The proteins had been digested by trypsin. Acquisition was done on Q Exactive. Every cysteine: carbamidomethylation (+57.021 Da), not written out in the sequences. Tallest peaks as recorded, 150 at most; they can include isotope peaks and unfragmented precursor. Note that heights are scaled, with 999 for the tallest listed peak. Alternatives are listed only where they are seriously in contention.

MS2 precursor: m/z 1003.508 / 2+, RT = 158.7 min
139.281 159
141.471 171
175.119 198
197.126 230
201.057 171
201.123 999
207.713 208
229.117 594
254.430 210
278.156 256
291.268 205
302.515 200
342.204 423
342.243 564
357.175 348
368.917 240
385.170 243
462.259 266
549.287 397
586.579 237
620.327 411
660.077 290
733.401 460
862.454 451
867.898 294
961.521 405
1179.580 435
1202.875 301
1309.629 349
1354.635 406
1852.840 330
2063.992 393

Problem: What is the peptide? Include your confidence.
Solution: DIIDQLEM[Oxidation]AVELASDTVK
Certainty: 0.99
Not ruled out: none

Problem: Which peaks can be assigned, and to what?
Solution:
a2: 201.123
b2: 229.117
b3: 342.204
internal IDQ: 357.175
y4: 462.259
y5: 549.287
y6: 620.327
y7: 733.401
y8: 862.454
y9: 961.521
y11: 1179.580

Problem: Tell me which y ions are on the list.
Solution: y4, y5, y6, y7, y8, y9 and y11.

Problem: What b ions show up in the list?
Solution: b2 and b3.